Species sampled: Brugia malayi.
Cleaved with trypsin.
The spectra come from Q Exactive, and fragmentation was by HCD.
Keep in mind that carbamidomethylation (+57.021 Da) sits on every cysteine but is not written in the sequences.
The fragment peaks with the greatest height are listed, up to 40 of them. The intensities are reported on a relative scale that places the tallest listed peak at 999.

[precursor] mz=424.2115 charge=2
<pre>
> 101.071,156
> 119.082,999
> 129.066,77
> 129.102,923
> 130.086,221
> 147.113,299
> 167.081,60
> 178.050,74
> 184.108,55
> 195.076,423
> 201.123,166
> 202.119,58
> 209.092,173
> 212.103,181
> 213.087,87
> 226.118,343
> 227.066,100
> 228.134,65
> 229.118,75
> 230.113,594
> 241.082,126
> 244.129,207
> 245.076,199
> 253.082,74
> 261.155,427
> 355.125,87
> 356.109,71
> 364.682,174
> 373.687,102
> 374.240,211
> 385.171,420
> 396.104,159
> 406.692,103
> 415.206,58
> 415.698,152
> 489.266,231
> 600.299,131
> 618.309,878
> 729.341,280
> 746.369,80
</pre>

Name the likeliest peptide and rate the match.
TQEDLNK
Confidence: 0.99

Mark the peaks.
mz,ion
147.11,y1
261.16,y2
374.24,y3
489.27,y4
618.31,y5
746.37,y6
373.69,y6^2
230.11,b2
129.10,y1-H2O
130.09,y1-NH3
244.13,y2-NH3
600.30,y5-H2O
729.34,y6-NH3
364.68,y6-H2O^2
212.10,b2-H2O
213.09,b2-NH3
202.12,a2
415.21,precursor-H2O^2
415.70,precursor-NH3^2
201.12,internal DL-CO
227.07,internal ED-H2O
228.13,internal LN
229.12,internal DL
245.08,internal ED
101.07,imm. Q

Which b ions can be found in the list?
b2.

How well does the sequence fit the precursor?
+0.2 ppm, based on a calculated m/z of 424.2114.

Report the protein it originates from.
Major antigen (Bma-lfi-1.2, A0A4E9EQ38), residues 199 to 205.

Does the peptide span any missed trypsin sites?
Missed sites: 0.